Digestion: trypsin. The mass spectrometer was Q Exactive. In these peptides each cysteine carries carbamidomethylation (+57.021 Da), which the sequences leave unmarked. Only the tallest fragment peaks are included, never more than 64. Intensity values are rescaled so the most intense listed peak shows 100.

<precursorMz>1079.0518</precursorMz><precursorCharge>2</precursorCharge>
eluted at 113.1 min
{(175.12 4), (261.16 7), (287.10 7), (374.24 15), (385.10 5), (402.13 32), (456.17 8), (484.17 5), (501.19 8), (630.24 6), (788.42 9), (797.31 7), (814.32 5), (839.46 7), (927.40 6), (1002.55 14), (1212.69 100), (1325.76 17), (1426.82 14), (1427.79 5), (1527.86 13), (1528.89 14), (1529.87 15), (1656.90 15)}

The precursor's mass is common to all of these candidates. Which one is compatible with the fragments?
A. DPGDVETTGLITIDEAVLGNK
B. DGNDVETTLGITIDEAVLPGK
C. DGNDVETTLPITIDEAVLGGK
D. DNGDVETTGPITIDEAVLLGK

C, namely DGNDVETTLPITIDEAVLGGK.

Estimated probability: 0.99
Peak identities: y12 at 1212.69, b4 at 402.13, y13 at 1325.76, y4 at 374.24, y16 at 1656.90, y10 at 1002.55, y14 at 1426.82, y15 at 1527.86, y8 at 788.42, b5 at 501.19, y3 at 261.16, b3 at 287.10, b9-H2O at 927.40, b6 at 630.24, b4-NH3 at 385.10, b8-H2O at 814.32, b5-NH3 at 484.17